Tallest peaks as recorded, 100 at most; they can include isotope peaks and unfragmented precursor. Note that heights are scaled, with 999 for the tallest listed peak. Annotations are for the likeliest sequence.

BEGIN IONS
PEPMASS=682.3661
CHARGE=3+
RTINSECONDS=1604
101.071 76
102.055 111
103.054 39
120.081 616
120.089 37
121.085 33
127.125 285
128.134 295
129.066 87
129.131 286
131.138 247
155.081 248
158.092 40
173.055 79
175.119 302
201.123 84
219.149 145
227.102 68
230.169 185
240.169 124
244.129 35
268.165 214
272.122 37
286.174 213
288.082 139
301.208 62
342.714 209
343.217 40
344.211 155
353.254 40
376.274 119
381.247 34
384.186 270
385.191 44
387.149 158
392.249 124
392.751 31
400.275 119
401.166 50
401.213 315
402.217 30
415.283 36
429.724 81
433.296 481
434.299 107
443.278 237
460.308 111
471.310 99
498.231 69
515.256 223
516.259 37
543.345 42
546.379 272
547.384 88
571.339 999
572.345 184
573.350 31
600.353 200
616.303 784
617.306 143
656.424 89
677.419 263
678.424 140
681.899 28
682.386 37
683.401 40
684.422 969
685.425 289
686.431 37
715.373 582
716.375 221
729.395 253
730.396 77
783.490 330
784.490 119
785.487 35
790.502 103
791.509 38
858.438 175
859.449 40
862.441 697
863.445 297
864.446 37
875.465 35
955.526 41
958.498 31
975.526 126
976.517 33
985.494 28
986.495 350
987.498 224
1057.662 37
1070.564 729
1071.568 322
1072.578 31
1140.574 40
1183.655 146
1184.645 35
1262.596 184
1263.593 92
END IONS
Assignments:
175.119: y1 +R
401.213: y3 +PE
515.256: y4 +N
616.303: y5 +T
715.373: y6 +V
862.441: y7 +F
975.526: y8 +L
1262.596: y11 +GDD
344.211: b1 +[TMT6plex]-N
443.278: b2 +V
571.339: b3 +Q
684.422: b4 +L
783.490: b5 +V
955.526: b7 +GD
1070.564: b8 +D
1183.655: b9 +L
158.092: y1-NH3
384.186: y3-NH3
498.231: y4-NH3
958.498: y8-NH3
415.283: a2
543.345: a3
656.424: a4
173.055: internal GD
201.123: internal VT
227.102: internal PE
272.122: internal VGD
288.082: internal GDD
387.149: internal VGDD
401.166: internal GDDL
101.071: Q immonium
102.055: E immonium
120.081: F immonium
230.169: tag ion
127.125: reporter ion
128.134: reporter ion
129.131: reporter ion
131.138: reporter ion
121.085: F immonium M+1
385.191: y3-NH3 M+1
402.217: y3 M+1
516.259: y4 M+1
572.345: b3 M+1
573.350: b3 M+2
617.306: y5 M+1
685.425: b4 M+1
686.431: b4 M+2
716.375: y6 M+1
784.490: b5 M+1
785.487: b5 M+2
863.445: y7 M+1
864.446: y7 M+2
1071.568: b8 M+1
1072.578: b8 M+2
1263.593: y11 M+1
Sequence: [TMT6plex]-NVQLVGDDLFVTNPER
Posterior probability: 99%
Could also be: nothing close
Elemental formula: C87[13C]4H146N23[15N]O29
Calculated monoisotopic mass: 2044.0792 Da
Precursor mass error: -1.3 ppm
Matched intensity: 69%
Bonds covered: 13 of 15
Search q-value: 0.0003
Precursor neutral mass: 2044.076 Da
Residues the ladder does not order: G6-D7, P14-E15
Probable co-eluting peptide: [TMT6plex]-AVAEEEQPGLIMLGK[TMT6plex], 3+, precursor 681.72. Ions: y1 376.274, b2 400.275, y2 433.296, b3 471.310, y3 546.379, b4 600.353, y4 677.419, b5 729.395, y5 790.502, b6 858.438, b7 986.495, y8 1057.662, b9 1140.574

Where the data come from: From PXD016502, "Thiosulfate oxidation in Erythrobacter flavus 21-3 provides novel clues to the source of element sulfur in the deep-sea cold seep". Organism(s): Qipengyuania flava. Sample conditions: strain: 21-3; genome: CP032228; material: cells; genotype: wild type; medium: 2216E marine broth in artificial seawater. Proteins were subjected to digestion with trypsin. Fragmentation: HCD; instrument: Q Exactive Plus.